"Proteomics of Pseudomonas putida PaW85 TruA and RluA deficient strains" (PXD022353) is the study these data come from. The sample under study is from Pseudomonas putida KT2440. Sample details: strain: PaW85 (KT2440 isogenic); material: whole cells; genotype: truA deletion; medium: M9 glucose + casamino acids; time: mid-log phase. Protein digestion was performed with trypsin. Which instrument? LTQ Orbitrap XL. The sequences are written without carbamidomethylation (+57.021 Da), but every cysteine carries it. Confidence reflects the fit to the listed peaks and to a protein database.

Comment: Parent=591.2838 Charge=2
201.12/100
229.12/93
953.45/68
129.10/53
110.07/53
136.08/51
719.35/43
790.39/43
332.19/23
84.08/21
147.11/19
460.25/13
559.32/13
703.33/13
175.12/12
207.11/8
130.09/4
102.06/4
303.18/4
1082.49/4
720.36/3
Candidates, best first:
- VEYACVQGQK	99%
Cleavages seen: 8 of 9 | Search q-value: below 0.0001 | Protein match: Major cold shock protein (cspA-I, Q88MP8) | Position in protein: 50-59 | Protein's organism: Pseudomonas putida | Measured neutral mass: 1180.553 Da
Labelled peaks:
* 201.12 = a2
* 229.12 = b2
* 953.45 = y8
* 129.10 = y1-H2O
* 136.08 = imm(Y)
* 719.35 = y6
* 790.39 = y7
* 332.19 = y3
* 84.08 = imm(K-NH3)
* 147.11 = y1
* 460.25 = y4
* 559.32 = y5
* 130.09 = y1-NH3
* 102.06 = imm(E)
* 1082.49 = y9